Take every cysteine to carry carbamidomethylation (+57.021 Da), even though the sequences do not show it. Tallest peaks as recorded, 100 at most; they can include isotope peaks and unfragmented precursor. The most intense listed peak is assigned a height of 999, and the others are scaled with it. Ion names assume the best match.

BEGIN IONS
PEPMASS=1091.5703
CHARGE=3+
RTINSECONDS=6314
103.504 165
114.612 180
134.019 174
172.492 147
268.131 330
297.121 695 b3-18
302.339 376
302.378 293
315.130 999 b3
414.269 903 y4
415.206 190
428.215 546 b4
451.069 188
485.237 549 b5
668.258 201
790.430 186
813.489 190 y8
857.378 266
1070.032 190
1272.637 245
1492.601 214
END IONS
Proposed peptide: [Formyl]-QTGLGLTQGWSNTNNLQTKLEFANLTPGLK
Confidence: toss-up, 40%
Runners-up: something else, toss-up, 60%
Measured neutral mass: 3271.689 Da

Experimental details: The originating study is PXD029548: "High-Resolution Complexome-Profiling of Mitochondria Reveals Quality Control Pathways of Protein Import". In terms of species, the sample is from Saccharomyces cerevisiae. The sample: material: isolated mitochondria; extract: digitonin-solubilised protein complexes, blue native gel slice; fraction: gel slice 113. Peptides were generated by digestion with trypsin. The mass spectrometer was Orbitrap Exploris 480.